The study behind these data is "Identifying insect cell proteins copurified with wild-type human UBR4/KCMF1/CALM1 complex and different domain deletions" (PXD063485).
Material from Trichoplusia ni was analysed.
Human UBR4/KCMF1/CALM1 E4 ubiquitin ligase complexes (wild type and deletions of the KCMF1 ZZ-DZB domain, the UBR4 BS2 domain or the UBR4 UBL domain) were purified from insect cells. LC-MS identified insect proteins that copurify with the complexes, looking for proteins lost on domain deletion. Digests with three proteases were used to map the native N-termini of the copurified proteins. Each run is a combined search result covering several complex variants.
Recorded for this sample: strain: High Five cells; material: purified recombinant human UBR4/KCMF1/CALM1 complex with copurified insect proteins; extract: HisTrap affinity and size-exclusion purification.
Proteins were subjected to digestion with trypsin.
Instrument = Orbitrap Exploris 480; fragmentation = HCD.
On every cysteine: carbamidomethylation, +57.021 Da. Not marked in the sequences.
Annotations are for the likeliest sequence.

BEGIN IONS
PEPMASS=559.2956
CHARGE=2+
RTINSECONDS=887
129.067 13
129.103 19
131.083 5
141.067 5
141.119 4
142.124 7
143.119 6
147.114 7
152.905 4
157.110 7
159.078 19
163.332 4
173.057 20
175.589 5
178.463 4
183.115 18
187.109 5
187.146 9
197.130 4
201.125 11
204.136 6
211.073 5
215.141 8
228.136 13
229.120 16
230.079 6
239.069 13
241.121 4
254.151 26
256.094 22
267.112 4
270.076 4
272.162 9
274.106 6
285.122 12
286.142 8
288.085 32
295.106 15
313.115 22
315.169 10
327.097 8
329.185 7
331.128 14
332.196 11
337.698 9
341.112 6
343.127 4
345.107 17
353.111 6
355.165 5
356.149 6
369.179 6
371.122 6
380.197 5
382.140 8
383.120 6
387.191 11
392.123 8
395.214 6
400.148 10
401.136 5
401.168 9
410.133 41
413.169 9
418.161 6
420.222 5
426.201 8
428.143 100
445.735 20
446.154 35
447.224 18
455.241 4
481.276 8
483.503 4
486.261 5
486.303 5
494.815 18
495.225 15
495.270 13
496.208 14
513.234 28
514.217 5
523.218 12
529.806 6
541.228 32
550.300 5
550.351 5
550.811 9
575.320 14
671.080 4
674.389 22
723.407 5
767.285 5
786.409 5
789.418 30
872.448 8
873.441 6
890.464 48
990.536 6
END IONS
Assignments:
147.114	y1
204.136	y2
332.196	y3
447.224	y4
575.320	y5
674.389	y6
337.698	y6++
789.418	y7
395.214	y7++
890.464	y8
445.735	y8++
495.270	y9++
129.067	b2
228.136	b3
329.185	b4
786.409	b8
129.103	y1-H2O
187.109	y2-NH3
315.169	y3-NH3
872.448	y8-H2O
873.441	y8-NH3
486.261	y9-H2O++
426.201	b5-H2O
550.300	precursor-H2O++
254.151	internal-AVT-H2O
272.162	internal-AVT
387.191	internal-AVTD
Proposed peptide: GAVTDVKDQGK
Match confidence: 99%
Mods: none
Chemical formula: C46H80N14O18
Monoisotopic mass: 1116.5775 Da
Mass error: -0.8 ppm
Matched intensity: 30%
Bonds covered: 9 of 10
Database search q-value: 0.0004
Protein's organism: Trichoplusia ni